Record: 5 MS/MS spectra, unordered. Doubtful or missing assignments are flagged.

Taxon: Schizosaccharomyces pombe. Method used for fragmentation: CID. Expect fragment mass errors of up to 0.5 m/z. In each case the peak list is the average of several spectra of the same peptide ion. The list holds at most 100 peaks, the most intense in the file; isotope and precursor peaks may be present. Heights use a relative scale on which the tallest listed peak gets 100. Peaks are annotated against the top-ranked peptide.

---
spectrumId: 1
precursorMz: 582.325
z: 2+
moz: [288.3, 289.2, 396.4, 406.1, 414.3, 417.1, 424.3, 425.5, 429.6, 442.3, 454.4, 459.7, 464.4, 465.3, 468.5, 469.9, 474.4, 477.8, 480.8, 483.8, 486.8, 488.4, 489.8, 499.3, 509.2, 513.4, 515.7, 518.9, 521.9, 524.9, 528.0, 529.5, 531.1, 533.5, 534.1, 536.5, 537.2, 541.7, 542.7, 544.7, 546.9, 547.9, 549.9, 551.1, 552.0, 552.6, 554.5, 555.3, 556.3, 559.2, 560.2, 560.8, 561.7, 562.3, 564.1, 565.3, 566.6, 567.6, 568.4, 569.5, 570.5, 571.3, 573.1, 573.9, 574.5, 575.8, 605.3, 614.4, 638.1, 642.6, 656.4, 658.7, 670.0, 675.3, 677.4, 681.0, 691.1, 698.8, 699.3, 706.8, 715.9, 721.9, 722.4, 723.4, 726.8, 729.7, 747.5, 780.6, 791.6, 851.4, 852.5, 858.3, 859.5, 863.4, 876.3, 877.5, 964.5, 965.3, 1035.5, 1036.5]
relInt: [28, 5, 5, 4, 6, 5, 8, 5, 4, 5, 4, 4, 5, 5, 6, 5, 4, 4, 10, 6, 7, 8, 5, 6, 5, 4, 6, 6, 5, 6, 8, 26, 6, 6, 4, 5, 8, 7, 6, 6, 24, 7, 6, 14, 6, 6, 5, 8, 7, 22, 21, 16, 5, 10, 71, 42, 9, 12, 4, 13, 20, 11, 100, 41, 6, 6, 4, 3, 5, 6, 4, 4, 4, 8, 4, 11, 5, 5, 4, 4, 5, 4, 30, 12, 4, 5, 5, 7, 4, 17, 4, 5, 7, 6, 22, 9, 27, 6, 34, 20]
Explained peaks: 288.3: y2+; 414.3: a4+; 424.3: b4-H2O+; 442.3: b4+; 488.4: y4+; 559.2: y5+; 573.1: precursor-H2O++; 605.3: b5+; 722.4: y6+; 723.4: y6+ isotope; 851.4: y7+; 852.5: y7+ isotope; 876.3: b8+; 964.5: y8+; 1035.5: y9+; 1036.5: y9+ isotope
Putative peptide: KALEYAAELR 99%
Protein's organism: Schizosaccharomyces pombe

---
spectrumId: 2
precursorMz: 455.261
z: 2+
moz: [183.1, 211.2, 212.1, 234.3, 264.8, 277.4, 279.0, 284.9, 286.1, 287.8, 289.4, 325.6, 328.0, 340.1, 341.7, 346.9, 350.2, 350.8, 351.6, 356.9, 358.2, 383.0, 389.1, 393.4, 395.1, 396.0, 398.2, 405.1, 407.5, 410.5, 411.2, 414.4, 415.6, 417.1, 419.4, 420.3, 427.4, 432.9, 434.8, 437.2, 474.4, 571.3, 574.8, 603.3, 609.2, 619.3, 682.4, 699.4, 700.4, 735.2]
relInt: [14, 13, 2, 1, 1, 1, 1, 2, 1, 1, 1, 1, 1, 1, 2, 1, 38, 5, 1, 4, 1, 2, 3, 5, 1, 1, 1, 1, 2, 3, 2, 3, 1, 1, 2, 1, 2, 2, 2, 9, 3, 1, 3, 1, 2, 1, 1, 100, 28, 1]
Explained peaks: 183.1: a2+; 211.2: b2+; 350.2: y6++; 699.4: y6+; 700.4: y6+ isotope
Putative peptide: Q(-17.03)VTIVPNR 40%

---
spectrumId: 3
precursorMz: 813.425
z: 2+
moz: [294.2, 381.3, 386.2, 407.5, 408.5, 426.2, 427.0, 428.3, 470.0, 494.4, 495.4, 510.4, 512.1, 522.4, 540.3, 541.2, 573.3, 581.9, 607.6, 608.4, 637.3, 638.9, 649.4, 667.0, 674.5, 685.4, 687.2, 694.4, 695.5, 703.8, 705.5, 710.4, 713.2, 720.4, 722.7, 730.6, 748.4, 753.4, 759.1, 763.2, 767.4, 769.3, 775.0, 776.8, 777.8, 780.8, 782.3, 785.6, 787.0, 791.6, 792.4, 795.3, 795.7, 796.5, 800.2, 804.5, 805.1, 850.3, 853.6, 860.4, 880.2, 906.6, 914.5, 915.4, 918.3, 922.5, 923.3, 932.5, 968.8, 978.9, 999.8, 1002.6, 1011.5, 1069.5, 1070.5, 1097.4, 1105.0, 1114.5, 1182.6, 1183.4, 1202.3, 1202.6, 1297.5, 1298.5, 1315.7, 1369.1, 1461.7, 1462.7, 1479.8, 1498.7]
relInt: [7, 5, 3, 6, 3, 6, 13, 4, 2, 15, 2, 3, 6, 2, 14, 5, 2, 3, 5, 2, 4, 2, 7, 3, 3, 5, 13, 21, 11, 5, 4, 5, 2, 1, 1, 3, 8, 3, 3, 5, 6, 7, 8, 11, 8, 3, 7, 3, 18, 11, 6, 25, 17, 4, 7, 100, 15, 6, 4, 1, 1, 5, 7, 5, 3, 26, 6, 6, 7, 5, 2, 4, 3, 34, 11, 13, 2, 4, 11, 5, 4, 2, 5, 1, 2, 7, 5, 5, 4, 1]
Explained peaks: 294.2: y2+; 426.2: b4-H2O+; 427.0: b4-NH3+; 494.4: y4+; 495.4: y4+ isotope; 540.3: b5-NH3+; 541.2: b5-NH3+ isotope; 687.2: b6-NH3+; 694.4: y6+; 695.5: y6+ isotope; 804.5: precursor-H2O++; 914.5: b8-H2O+; 922.5: y8+; 932.5: b8+; 1069.5: y9+; 1070.5: y9+ isotope; 1114.5: b10-H2O+; 1182.6: y10+; 1183.4: y10+ isotope; 1202.6: b11-NH3+; 1315.7: b12-NH3+; 1461.7: b13-H2O+
Putative peptide: QEADLFLDSLSLFK 99%
Protein's organism: Schizosaccharomyces pombe

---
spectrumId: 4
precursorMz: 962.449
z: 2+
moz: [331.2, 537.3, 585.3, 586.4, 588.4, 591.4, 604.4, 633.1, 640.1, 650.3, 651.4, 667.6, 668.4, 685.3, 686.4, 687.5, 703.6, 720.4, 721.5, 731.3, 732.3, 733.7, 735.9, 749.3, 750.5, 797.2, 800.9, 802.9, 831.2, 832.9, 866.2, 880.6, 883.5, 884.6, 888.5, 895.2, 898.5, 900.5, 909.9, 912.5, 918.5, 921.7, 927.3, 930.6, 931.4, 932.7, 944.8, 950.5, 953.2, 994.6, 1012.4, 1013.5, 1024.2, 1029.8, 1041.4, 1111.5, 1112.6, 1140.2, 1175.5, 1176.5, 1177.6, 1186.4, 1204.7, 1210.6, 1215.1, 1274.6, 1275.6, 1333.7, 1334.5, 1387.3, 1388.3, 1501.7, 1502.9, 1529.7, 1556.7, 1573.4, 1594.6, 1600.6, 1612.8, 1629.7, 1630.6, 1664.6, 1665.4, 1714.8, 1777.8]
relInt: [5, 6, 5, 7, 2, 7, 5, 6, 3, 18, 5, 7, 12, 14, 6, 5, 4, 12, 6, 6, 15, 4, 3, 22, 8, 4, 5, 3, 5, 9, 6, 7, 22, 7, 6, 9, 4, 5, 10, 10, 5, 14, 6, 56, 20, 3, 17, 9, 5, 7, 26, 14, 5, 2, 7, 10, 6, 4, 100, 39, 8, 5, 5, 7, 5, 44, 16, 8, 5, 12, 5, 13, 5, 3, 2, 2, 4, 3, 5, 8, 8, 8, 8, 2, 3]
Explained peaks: 331.2: y3+; 537.3: b4+; 591.4: y5+; 633.1: b5-NH3+; 650.3: b5+; 651.4: b5+ isotope; 685.3: y11-H2O++; 720.4: y6+; 721.5: y6+ isotope; 731.3: b6-H2O+; 732.3: b6-NH3+; 749.3: b6+; 883.5: y7+; 884.6: y7+ isotope; 895.2: b7-NH3+; 912.5: b7+; 994.6: y8-H2O+; 1012.4: y8+; 1013.5: y8+ isotope; 1041.4: b8+; 1175.5: y9+; 1176.5: y9+ isotope; 1186.4: b9-H2O+; 1274.6: y10+; 1275.6: y10+ isotope; 1333.7: b10+; 1334.5: b10+ isotope; 1501.7: y12+; 1612.8: y13-NH3+; 1629.7: y13+; 1630.6: y13+ isotope; 1664.6: b13+; 1665.4: b13+ isotope; 1777.8: b14+
Putative peptide: M(+15.99)M(+15.99)QNLVYEYEM(+15.99)LALK 99%
Protein's organism: Schizosaccharomyces pombe

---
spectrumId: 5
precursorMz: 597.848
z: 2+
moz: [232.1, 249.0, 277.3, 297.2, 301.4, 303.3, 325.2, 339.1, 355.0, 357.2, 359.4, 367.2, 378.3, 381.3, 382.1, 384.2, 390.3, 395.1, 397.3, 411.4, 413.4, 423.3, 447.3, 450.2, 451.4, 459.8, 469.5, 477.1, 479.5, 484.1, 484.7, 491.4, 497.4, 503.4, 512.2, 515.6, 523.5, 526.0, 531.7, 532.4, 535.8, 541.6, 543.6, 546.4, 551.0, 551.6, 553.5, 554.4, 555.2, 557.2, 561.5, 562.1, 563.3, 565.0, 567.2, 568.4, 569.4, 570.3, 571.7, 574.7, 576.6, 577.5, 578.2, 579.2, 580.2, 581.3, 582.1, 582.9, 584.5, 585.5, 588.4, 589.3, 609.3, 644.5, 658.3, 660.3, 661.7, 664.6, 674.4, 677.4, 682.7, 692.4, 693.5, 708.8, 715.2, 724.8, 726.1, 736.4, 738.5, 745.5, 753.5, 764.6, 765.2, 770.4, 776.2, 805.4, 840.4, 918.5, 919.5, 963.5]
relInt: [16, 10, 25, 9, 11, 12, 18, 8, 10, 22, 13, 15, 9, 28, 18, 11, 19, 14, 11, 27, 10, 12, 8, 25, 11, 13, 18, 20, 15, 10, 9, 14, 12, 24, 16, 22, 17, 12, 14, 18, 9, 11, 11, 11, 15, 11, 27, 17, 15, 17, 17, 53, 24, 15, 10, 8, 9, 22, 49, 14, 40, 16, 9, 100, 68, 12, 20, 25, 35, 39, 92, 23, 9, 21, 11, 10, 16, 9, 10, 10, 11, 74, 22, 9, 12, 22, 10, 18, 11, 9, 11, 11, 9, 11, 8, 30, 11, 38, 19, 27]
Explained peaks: 232.1: y2+; 390.3: b3+; 450.2: y4+; 579.2: y5+; 692.4: y6+; 693.5: y6+ isotope; 745.5: b6+; 805.4: y7+; 918.5: y8+; 919.5: y8+ isotope; 963.5: b8+
Putative peptide: IYLILEFAGR 99%
Protein's organism: Schizosaccharomyces pombe